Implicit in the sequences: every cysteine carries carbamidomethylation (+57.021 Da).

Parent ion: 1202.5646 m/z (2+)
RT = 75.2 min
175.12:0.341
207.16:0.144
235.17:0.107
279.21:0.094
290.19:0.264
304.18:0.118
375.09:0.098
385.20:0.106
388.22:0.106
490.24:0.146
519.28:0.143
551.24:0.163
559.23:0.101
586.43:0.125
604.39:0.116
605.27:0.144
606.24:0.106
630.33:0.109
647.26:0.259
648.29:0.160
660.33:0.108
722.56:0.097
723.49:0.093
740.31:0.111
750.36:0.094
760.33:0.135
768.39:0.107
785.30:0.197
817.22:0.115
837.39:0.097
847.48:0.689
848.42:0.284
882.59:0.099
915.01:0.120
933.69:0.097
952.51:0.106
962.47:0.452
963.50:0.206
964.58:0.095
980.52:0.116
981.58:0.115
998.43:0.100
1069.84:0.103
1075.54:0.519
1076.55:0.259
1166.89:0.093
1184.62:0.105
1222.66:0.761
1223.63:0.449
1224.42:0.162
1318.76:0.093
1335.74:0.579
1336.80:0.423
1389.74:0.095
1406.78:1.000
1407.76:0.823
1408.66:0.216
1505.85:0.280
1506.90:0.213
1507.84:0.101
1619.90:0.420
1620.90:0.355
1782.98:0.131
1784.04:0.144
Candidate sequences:
  SFSADNYNVALFLDSIQNDDR: 99%
Formula: C104H154N28O38 | Calculated monoisotopic mass: 2403.0979 Da | Precursor mass error: +7.0 ppm | Explained intensity: 78% | Backbone bonds with an ion: 15 of 20 | Protein: Uncharacterized protein (Tb10.26.0440, Q389J4) | Species: Trypanosoma brucei | Observed mass: 2403.115 Da | Order taken from the database: S1-F2, S3-N6, N18-D19
Annotated peaks:
175.12: y1
207.16: a2
235.17: b2
290.19: y2
304.18: b3-H2O
388.22: y3-NH3
490.24: b5-H2O
519.28: y4
604.39: b6-H2O
605.27: b6-NH3
630.33: y5-NH3
647.26: y5
760.33: y6
768.39: b7-NH3
785.30: b7
847.48: y7
848.42: y7+i
962.47: y8
963.50: y8+i
980.52: b9-H2O
998.43: b9
1075.54: y9
1076.55: y9+i
1222.66: y10
1223.63: y10+i
1318.76: y11-NH3
1335.74: y11
1336.80: y11+i
1389.74: y12-NH3
1406.78: y12
1407.76: y12+i
1505.85: y13
1506.90: y13+i
1619.90: y14
1620.90: y14+i
1782.98: y15
1784.04: y15+i

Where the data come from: The analysed material came from Trypanosoma brucei. Proteins were digested with trypsin. Tandem mass spectra were obtained on Orbitrap Fusion Lumos by means of HCD fragmentation. Fragments were measured at unit resolution, so match them within 0.5 m/z.